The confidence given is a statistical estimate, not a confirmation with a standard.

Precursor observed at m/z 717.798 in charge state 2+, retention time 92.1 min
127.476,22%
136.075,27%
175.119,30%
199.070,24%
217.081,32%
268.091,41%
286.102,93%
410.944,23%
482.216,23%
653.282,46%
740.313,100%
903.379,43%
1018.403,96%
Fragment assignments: y6 = 740.313 | y8 = 1018.403 | b3-H2O = 286.102 | y5 = 653.282 | y7 = 903.379 | b2 = 217.081 | y1 = 175.119 | imm. Y = 136.075 | b2-H2O = 199.070 | y3 = 482.216
Possible sequences: {"DTSLDYSGNFC(cam)R": "very high"}
Calculated monoisotopic mass: 1433.5881 Da
Bonds covered: 7 of 11
Neutral mass: 1433.581 Da
Order not fixed by the main ion series: D1-T2, S3-L4, G8-N9, F10-C11

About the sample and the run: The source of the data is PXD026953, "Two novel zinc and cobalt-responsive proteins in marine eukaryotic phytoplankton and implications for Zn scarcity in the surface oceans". Experimental condition: organism: Thalassiosira pseudonana; strain: CCMP1335; material: whole cells; treatment: zinc added (no cobalt); time: log phase; medium: EDTA-buffered trace metal seawater medium. Digestion enzyme: trypsin. Measured on Q Exactive.